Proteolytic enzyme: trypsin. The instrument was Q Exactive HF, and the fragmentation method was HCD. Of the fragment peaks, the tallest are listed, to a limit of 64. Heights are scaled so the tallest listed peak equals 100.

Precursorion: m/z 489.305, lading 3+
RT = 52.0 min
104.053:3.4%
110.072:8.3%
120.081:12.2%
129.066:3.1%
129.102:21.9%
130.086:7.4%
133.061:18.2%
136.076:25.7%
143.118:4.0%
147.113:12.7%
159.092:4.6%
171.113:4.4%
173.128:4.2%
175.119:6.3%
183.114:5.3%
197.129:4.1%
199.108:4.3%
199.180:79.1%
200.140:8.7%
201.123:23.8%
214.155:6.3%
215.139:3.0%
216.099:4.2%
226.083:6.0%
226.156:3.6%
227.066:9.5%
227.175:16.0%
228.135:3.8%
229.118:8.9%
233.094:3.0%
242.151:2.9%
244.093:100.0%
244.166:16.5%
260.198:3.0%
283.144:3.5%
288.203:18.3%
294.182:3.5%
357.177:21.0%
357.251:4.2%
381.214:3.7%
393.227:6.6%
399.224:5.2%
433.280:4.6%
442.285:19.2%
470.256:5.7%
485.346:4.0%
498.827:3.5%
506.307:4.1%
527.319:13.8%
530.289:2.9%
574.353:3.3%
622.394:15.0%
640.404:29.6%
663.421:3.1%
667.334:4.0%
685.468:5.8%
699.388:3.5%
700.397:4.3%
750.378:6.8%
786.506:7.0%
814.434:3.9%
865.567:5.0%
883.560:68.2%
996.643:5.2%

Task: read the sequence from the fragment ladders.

The precursor's neutral mass is 1464.893 Da, given m/z 489.305 and charge 3+.

Start at 19.018 (water plus a proton) and follow the y series from the C-terminus:
y1 147.113: +128.095 = K
y2 244.166: +97.053 = P
y3 357.251: +113.085 = L/I
y4 485.346: +128.095 = K
y6 685.468: +200.122 = tentatively L/I + S, or T + V, order unknown
y7 786.506: +101.038 = T
y8 883.560: +97.054 = P
y9 996.643: +113.083 = L/I
What is left from the last y ion to MH+: 469.26 = a stretch that the mass alone does not identify

b ions read from the N-terminal end; the starting point is a proton (1.007):
b2 227.175: +226.168 = a gap consistent with L/I + L/I
b4 470.256: +243.081 = tentatively D + Q, or E + N, or G + W, order unknown

Reading, N- to C-terminus: <226.168><243.081>LPT<200.122>KLPK (unresolved stretches are given as masses). Any L could be I.

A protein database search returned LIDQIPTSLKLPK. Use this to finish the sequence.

226.168 Da is LI, whose residues add up to 226.168.
243.081 Da is DQ, whose residues add up to 243.086.
200.122 Da is SL, whose residues add up to 200.116.
Calculated mass 1464.892 Da; observed 1464.893 Da.

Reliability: 99%
Fragment assignments:
- y(1) +K, 147.113
- y(2) +P, 244.166
- y(3) +L, 357.251
- y(4) +K, 485.346
- y(6) +SL, 685.468
- y(7) +T, 786.506
- y(8) +P, 883.560
- y(8)²⁺, 442.285
- y(9) +I, 996.643
- y(9)²⁺, 498.827
- b(2) +LI, 227.175
- b(4) +DQ, 470.256
- y(1)-H2O, 129.102
- y(1)-NH3, 130.086
- y(2)-H2O, 226.156
- y(8)-H2O²⁺, 433.280
- a(2), 199.180
- internal-IDQ, 357.177
- internal-IPTS, 399.224
- internal-PTSLK, 527.319
- internal-PTSLKL, 640.404